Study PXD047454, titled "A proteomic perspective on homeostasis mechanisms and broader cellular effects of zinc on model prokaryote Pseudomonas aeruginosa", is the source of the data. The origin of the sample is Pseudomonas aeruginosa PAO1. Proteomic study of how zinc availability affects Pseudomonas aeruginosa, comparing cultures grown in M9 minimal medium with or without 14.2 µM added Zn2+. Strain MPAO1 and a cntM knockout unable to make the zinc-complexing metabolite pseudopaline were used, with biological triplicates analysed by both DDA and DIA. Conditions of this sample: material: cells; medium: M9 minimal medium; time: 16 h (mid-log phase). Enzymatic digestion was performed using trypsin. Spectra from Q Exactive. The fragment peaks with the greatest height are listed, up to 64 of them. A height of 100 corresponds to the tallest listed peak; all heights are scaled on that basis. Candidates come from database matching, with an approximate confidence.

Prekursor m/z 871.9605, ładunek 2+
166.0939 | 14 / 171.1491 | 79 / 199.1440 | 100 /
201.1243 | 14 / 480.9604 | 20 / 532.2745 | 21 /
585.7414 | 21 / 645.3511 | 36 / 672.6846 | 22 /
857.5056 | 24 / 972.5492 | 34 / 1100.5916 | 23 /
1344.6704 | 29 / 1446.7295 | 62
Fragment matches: {"532.2745": "y4+", "645.3511": "y5+ +L", "857.5056": "y7+ +LV", "972.5492": "y8+ +D", "1100.5916": "y9+ +Q", "1344.6704": "y11+ +DE", "199.1440": "b2+ +VV", "171.1491": "a2+", "201.1243": "VT internal"}
Putative IDs:
- VVVTDEQDLVLEVER 0.99
Modified residues: none
Calculated monoisotopic mass: 1741.9098 Da
Mass error: -1.9 ppm
Backbone bonds with an ion: 7 of 14
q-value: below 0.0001
Protein: Probable oxidoreductase (PA2491, Q9I0Z1)
Measured neutral mass: 1741.906 Da
Residues whose order the peaks leave open: V3-T4, D5-E6, L9-V10, E12-R15